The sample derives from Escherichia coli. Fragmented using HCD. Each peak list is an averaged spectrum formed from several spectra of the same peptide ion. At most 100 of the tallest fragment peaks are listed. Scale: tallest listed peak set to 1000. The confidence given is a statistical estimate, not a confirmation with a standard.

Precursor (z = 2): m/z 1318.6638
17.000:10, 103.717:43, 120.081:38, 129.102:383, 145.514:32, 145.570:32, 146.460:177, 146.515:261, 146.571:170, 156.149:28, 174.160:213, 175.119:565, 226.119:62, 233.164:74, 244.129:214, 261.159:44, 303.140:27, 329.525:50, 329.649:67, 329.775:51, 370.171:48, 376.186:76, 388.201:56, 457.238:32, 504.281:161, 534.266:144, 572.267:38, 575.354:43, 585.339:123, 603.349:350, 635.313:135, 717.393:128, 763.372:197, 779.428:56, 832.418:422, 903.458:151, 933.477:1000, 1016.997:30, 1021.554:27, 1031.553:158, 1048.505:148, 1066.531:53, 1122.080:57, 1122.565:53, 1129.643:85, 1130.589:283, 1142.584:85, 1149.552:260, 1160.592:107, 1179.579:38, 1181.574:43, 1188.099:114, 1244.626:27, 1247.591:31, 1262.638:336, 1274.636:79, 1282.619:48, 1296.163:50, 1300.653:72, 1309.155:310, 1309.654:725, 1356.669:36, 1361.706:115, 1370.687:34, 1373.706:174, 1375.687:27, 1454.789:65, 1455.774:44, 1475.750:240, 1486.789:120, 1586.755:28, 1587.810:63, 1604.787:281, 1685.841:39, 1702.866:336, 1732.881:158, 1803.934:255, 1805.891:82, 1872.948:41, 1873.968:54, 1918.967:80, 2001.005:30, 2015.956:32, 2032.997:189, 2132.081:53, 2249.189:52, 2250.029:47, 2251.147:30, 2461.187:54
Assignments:
933.477	y8+
1309.654	precursor-H2O++
175.119	y1+
832.418	b7+
603.349	b5+
1262.638	y11+
1149.552	y10+
244.129	int. DK
763.372	y6+
504.281	b4+
1031.553	b9+
903.458	b8+
1048.505	y9+
534.266	y4+
635.313	y5+
717.393	b6+
585.339	b5-H2O+
1361.706	y12+
1160.592	b10+
1142.584	b10-H2O+
376.186	b3+
233.164	a2+
1873.968	b17+
1122.565	y20-NH3++
370.171	y3-NH3+
261.159	b2+
575.354	a5+
1685.841	b15-H2O+
120.081	immonium F
1179.579	y21-H2O++
1356.669	b12-H2O+
457.238	int. DKVN
2015.956	y18-H2O+
1244.626	y11-H2O+
Best candidate: FIDKVNDAKEN(deam)VLTDGIQTFPDR
P(correct): 0.55
Runners-up: FIDKVN(deam)DAKENVLTDGIQTFPDR [0.40]
Protein match: Putative glucose-6-phosphate 1-epimerase (yeaD, P39173)
Position in protein: 184-206
Organism: Escherichia coli